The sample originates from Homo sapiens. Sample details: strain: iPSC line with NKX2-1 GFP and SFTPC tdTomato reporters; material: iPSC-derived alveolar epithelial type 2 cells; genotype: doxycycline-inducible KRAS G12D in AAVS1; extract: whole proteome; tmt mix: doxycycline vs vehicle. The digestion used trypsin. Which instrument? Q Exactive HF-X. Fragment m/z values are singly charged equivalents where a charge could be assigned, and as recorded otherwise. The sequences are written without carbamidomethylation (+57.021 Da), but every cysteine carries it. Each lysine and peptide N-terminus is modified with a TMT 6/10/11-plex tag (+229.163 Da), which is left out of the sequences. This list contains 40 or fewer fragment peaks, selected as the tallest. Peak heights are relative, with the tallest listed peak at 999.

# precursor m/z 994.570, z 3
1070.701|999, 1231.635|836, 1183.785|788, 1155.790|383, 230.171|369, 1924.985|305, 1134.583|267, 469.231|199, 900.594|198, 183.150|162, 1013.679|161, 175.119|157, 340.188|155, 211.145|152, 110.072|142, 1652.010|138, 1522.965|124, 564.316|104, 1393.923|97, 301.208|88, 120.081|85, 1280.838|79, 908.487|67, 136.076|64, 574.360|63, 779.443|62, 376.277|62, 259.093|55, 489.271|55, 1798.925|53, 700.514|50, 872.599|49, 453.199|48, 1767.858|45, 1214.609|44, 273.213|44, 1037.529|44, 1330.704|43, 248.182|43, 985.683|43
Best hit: LKAELGIPLEEVPPEEINYLTR
Conf.: 99%
Chemical formula: C131[13C]8H227N29[15N]2O40 | Calculated mass: 2980.6891 Da | Explained intensity: 85% | Bond coverage: 15 of 21 | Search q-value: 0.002 | Organism: Homo sapiens
Annotated peaks:
1070.701|999 b6, 1231.635|836 y10, 1183.785|788 b7, 1155.790|383 a7, 230.171|369 tag ion, 1924.985|305 unassigned, 1134.583|267 y9, 469.231|199 PLEE internal, 900.594|198 b4, 183.150|162 IP-CO internal, 1013.679|161 b5, 175.119|157 y1, 340.188|155 PLE internal, 211.145|152 IP internal, 110.072|142 unassigned, 1652.010|138 b11, 1522.965|124 b10, 564.316|104 unassigned, 1393.923|97 b9, 301.208|88 unassigned, 120.081|85 unassigned, 1280.838|79 b8, 908.487|67 y7, 136.076|64 Imm-Y, 574.360|63 unassigned, 779.443|62 y6, 376.277|62 unassigned, 259.093|55 EE internal, 489.271|55 unassigned, 1798.925|53 y15, 700.514|50 b2, 872.599|49 a4, 453.199|48 PPEE internal, 1767.858|45 unassigned, 1214.609|44 y10-NH3, 273.213|44 unassigned, 1037.529|44 y8, 1330.704|43 y11, 248.182|43 unassigned, 985.683|43 a5